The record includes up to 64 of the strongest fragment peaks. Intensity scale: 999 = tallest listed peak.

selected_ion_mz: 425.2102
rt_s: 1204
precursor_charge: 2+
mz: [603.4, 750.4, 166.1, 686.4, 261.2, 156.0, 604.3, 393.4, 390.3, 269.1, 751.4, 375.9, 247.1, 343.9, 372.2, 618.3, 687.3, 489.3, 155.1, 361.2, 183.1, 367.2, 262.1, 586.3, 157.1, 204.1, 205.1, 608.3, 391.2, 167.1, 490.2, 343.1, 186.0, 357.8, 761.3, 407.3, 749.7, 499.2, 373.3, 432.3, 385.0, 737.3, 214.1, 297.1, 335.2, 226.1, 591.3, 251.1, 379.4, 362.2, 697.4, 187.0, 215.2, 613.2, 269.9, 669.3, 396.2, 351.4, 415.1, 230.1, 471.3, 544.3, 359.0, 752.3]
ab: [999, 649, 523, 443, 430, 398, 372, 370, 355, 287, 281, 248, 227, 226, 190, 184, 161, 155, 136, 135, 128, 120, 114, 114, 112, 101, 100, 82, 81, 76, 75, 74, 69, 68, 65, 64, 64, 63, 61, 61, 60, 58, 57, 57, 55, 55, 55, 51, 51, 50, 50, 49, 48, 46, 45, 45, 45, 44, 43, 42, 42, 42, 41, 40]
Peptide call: VM[Oxidation]NVEGGK
Estimated confidence: confident
Modified residues: oxidation on M2
Theoretical neutral mass: 848.4062 Da
Error: -0.4 ppm
Intensity explained: 48%
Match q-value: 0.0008
Observed mass: 848.406 Da
Stretches of unproven order: G7-K8
Peak identities:
* 204.1 = y2
* 247.1 = b2
* 261.2 = y3
* 343.1 = b3-H2O
* 361.2 = b3
* 372.2 = y4-H2O
* 373.3 = y4-H2O iso1
* 375.9 = y7++
* 390.3 = y4
* 391.2 = y4 iso1
* 432.3 = a4
* 471.3 = y5-H2O
* 489.3 = y5
* 603.4 = y6
* 604.3 = y6 iso1
* 618.3 = a6
* 750.4 = y7
* 751.4 = y7 iso1

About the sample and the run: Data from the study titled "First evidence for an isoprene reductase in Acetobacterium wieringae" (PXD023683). Sample conditions: organism: enrichment culture (Acetobacterium wieringae and Comamonas sp.); material: cells; medium: H2/bicarbonate minimal medium; treatment: isoprene; time: 10 days. The enzyme used for digestion was trypsin. Fragment spectra were generated by HCD and measured on Orbitrap Fusion Lumos. Fragments were measured at unit resolution, so match them within 0.5 m/z.